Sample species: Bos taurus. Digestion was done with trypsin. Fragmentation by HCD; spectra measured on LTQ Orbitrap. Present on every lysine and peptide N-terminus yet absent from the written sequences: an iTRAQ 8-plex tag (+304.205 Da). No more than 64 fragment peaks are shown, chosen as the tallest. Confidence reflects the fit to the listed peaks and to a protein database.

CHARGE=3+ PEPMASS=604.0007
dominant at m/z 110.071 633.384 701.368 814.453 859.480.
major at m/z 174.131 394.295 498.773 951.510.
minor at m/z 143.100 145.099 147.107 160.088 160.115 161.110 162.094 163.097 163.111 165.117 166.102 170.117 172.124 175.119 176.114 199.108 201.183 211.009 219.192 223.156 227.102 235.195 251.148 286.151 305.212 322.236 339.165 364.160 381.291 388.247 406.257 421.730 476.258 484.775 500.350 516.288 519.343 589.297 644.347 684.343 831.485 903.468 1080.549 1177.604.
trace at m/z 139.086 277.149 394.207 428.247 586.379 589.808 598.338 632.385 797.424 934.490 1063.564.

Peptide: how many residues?
14 residues in total.

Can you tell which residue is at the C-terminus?
Residue: arginine (R).

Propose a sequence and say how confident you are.
TLNPEHLGQGGVQR (confidence 99%)

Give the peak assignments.
  701.37 y7
  633.38 b3
  814.45 y8
  110.07 immonium H
  859.48 b5
  951.51 y9
  498.77 b6^2+
  519.34 b2
  406.26 b1
  476.26 y9^2+
  516.29 y5
  175.12 y1
  305.21 intact tag
  831.49 a5
  644.35 y6
  1177.60 y11
  364.16 internal-PEH
  251.15 internal-HL
  227.10 internal-PE
  199.11 internal-PE-28
  223.16 internal-HL-28
  684.34 y7-17
  286.15 y2-17
  1080.55 y10
  934.49 y9-17
  797.42 y8-17

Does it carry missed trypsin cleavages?
Zero.